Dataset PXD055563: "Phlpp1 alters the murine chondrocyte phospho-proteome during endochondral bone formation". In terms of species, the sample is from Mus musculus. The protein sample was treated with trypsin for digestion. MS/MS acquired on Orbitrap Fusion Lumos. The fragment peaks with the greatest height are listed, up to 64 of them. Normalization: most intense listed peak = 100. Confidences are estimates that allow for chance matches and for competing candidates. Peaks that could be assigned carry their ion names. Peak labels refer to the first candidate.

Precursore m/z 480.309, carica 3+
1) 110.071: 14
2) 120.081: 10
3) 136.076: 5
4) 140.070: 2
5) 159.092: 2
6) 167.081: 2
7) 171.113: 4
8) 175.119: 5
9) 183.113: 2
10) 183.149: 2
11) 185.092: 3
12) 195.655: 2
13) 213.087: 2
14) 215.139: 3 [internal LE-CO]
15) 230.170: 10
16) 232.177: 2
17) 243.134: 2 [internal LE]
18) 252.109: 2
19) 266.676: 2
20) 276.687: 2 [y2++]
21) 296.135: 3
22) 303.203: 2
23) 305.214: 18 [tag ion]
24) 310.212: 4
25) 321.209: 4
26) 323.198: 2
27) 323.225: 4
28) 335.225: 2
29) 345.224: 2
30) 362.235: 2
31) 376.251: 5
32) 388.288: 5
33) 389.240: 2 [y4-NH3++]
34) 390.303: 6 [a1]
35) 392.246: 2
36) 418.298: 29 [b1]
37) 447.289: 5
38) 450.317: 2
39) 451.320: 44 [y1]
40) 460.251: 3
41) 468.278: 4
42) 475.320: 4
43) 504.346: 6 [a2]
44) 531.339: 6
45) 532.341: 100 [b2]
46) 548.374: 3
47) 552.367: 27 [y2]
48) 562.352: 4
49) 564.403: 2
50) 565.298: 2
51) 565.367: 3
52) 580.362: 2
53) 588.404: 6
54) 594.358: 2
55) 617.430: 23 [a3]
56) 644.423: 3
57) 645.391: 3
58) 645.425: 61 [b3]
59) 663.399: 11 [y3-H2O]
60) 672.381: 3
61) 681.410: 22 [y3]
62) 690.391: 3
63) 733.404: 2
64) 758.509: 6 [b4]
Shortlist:
1. (tmtpro)-LNLLETK(tmtpro) (0.99)
Mods: a TMTpro tag on the N-terminus and a TMTpro tag on K7 | Molecular formula: C53[13C]14H117N11[15N]4O18 | Monoisotopic mass: 1437.9052 Da | Share of listed intensity explained: 68% | Backbone bonds with an ion: 6 of 6 | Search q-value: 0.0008 | Species: Mus musculus | Order taken from the database: none